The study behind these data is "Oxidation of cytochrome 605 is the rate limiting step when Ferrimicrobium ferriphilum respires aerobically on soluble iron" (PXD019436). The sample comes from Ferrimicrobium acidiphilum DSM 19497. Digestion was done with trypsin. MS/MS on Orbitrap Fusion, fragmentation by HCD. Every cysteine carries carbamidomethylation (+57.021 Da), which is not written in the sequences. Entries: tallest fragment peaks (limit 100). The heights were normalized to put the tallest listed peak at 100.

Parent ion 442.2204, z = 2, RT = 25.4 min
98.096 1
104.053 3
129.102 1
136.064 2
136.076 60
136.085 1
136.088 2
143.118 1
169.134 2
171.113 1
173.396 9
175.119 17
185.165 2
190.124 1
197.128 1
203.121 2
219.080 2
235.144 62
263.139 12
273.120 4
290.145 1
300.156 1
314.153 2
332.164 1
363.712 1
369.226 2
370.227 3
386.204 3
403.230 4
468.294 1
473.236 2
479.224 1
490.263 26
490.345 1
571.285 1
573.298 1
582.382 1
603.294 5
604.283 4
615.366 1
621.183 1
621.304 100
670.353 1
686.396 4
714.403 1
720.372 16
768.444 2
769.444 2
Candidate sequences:
#1 YVMSLDR [confident]
Chemical formula: C38H62N10O12S
Theoretical neutral mass: 882.4269 Da
Intensity explained: 85%
Backbone bonds with an ion: 6 of 6
Protein match: Cytochrome c oxidase subunit 1 (ctaD2, A0A0D8FS82)
Taxon: Ferrimicrobium acidiphilum
Measured neutral mass: 882.426 Da
Residues the ladder does not order: none
Annotated peaks:
y1	175.119
y2	290.145
y3	403.230
y4	490.263
y5	621.304
y6	720.372
b2	263.139
y2-17	273.120
y3-17	386.204
y4-17	473.236
y5-18	603.294
a2	235.144
int. MS	219.080
int. MSL-18	314.153
int. MSL	332.164
immonium M	104.053
immonium Y	136.076